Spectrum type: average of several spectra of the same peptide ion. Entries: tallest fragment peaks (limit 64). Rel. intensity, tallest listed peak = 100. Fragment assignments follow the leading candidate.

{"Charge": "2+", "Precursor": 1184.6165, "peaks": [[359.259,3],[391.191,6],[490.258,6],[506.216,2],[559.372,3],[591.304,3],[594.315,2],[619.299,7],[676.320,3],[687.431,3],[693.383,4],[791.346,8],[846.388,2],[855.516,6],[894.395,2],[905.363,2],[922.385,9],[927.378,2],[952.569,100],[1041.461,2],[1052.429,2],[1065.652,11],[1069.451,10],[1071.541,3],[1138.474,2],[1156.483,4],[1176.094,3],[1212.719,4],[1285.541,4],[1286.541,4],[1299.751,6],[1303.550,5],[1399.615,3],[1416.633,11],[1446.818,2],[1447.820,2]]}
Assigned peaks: y3 = 359.259; y5 = 559.372; y6 = 687.431; y8 = 855.516; y9 = 952.569; y10 = 1065.652; y11 = 1212.719; y12 = 1299.751; y13 = 1446.818; b3 = 391.191; b4 = 490.258; b5 = 619.299; b6 = 676.320; b7 = 791.346; b8 = 922.385; b9 = 1069.451; b10 = 1156.483; b11 = 1303.550; b12 = 1416.633; b8-NH3 = 905.363; b9-NH3 = 1052.429; b10-H2O = 1138.474; b11-H2O = 1285.541; b12-NH3 = 1399.615; a5 = 591.304; a8 = 894.395; a9 = 1041.461; precursor-NH3 2+ = 1176.094; internal NYVE = 506.216; internal PPAQTV = 594.315; b11-H2O M+1 = 1286.541; y13 M+1 = 1447.820
Rank 1: INYVEGDMFSFIPPAQTVVLK
Confidence in the match: 0.99
Modifications: none | Elemental formula: C111H170N24O31S | Calculated mass: 2367.2185 Da | Cleavages seen: 14 of 20 | Order not shown by the fragments: I1-Y3, P14-A15, T17-V18, V19-K21

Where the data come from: Organism of origin: Zea mays. Which fragmentation method? CID.